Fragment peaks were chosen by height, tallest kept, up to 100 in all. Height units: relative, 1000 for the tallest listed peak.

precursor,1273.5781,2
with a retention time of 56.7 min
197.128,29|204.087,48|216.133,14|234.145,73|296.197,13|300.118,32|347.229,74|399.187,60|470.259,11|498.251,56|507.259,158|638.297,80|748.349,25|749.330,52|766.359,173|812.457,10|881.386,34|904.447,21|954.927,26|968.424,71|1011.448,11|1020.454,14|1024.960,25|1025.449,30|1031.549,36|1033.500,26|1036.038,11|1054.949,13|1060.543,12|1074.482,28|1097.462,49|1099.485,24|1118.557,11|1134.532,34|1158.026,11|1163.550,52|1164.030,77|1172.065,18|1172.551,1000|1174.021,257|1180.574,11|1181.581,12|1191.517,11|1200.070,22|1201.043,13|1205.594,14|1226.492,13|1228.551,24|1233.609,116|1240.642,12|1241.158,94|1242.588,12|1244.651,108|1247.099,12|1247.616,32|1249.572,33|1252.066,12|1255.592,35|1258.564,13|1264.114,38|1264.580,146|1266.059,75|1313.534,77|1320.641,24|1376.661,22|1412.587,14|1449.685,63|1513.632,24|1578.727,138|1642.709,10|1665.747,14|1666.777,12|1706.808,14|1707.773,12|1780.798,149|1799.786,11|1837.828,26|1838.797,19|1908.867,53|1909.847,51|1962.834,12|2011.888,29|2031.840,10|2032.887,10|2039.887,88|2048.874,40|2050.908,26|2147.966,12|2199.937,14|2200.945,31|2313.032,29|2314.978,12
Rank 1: SDPVVSYRETVSEESDQMC(cam)LSK
Reliability: confident, 99%
PTMs: carbamidomethylation on C19
Elemental formula: C104H168N28O42S2
Intensity explained: 73%
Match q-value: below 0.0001
Species: Nasonia vitripennis
Neutral mass: 2545.142 Da
Stretches of unproven order: S1-D2, S6-Y7, S21-K22
Identified fragments: 197.128 PV internal, 216.133 y2-H2O, 234.145 y2, 296.197 PVV internal, 300.118 b3, 347.229 y3, 399.187 b4, 470.259 a5, 498.251 b5, 507.259 y4, 638.297 y5, 748.349 b7, 749.330 y6-NH3, 766.359 y6, 881.386 y7, 904.447 b8, 954.927 b17^2+, 968.424 y8, 1011.448 b18-H2O^2+, 1020.454 b18^2+, 1024.960 y17^2+, 1033.500 b9, 1074.482 y18^2+, 1097.462 y9, 1134.532 b10, 1163.550 y20-H2O^2+, 1164.030 y20-NH3^2+, 1172.551 y20^2+, 1191.517 b21-H2O^2+, 1226.492 y10, 1233.609 b11, 1264.580 precursor-H2O^2+, 1313.534 y11, 1320.641 b12, 1412.587 y12, 1449.685 b13, 1513.632 y13, 1578.727 b14, 1642.709 y14, 1665.747 b15, 1780.798 b16, 1908.867 b17, 2011.888 a18, 2031.840 y17-NH3, 2039.887 b18, 2048.874 y17, 2147.966 y18, 2199.937 b19, 2200.945 b19 isotope, 2313.032 b20

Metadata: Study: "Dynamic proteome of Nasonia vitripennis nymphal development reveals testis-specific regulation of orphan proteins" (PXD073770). Species: Nasonia vitripennis. Protein cleavage by trypsin. The instrument used was Q Exactive HF.